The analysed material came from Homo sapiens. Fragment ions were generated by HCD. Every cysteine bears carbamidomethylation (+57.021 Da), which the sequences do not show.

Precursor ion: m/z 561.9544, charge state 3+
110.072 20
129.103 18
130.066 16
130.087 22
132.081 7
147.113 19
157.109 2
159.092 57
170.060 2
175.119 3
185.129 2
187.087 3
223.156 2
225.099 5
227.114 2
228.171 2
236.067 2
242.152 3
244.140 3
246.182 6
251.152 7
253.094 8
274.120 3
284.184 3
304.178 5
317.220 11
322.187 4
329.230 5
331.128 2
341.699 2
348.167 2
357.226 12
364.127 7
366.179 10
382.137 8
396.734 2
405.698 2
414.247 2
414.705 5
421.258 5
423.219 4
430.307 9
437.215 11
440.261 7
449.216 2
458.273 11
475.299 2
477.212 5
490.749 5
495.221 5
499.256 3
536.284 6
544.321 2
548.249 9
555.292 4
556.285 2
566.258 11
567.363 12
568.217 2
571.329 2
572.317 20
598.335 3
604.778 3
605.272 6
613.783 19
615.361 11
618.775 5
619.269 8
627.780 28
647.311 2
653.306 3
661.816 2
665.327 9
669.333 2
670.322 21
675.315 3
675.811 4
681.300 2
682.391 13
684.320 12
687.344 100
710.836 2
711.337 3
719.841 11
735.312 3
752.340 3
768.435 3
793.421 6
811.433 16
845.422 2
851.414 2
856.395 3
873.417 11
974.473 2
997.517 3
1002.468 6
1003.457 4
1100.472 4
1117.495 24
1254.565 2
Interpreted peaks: {"687.344": "b6", "159.092": "immonium W", "627.780": "b10^2", "1117.495": "b9", "130.087": "y1-17", "572.317": "b5", "110.072": "immonium H", "147.113": "y1", "613.783": "y10^2", "129.103": "y1-18", "811.433": "y7", "682.391": "y6", "567.363": "y5", "684.320": "b11^2", "873.417": "b7", "317.220": "y3", "719.841": "b12^2", "437.215": "b7^2", "366.179": "internal-DHL", "430.307": "y4", "253.094": "internal-DH", "619.269": "b10-17^2", "382.137": "internal-EDH", "440.261": "b4-18", "251.152": "internal-HL", "364.127": "internal-EDH-18", "1002.468": "b8", "605.272": "y10-17^2", "246.182": "y2", "793.421": "y7-18", "490.749": "y8-17^2", "495.221": "internal-EDHL", "421.258": "internal-HLAV", "618.775": "b10-18^2", "225.099": "internal-DH-28", "1100.472": "b9-17", "322.187": "internal-HLA", "675.811": "b11-17^2", "711.337": "b12-17^2", "284.184": "y5^2", "997.517": "y8", "499.256": "y8^2", "604.778": "y10-18^2", "675.315": "b11-18^2", "856.395": "b7-17", "669.333": "b6-18", "710.836": "b12-18^2", "845.422": "a7", "341.699": "y6^2", "228.171": "y2-18", "185.129": "internal-LA", "556.285": "precursor-17^3", "568.217": "internal-WEDH", "223.156": "internal-HL-28", "1254.565": "b10", "331.128": "internal-TND"}
Best match: KN[Deamidated]LTNDWEDHLAVK [moderate, 65%]; or KNLTN[Deamidated]DWEDHLAVK [very weak, 20%]
The fragments leave the site open.
From protein: Heat shock protein HSP 90-alpha A2 (HSP90AA2P, Q14568)
Position in protein: 313-326
Taxon: Homo sapiens
Neutral mass: 1682.841 Da